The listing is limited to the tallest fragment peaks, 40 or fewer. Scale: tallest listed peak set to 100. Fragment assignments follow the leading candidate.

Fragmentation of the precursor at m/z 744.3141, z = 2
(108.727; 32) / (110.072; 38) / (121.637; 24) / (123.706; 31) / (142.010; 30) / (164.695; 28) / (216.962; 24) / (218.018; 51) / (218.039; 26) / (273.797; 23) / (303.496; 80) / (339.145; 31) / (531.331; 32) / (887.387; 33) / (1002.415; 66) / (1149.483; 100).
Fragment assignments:
y7+: 887.387
y8+ +D: 1002.415
y9+ +F: 1149.483
b3+ +NSH: 339.145
immonium H: 110.072
Plausible peptides:
* NSHFDEHESTER [very likely, 90%]
Modifications: none; Elemental formula: C60H86N20O25; Measured neutral mass: 1486.614 Da

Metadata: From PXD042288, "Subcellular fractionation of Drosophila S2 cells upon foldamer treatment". Source organism: Drosophila melanogaster. Sample details: material: cultured cells; medium: Schneider's Drosophila medium; time: 48 h. Enzyme: trypsin. Instrument: Q Exactive HF, HCD.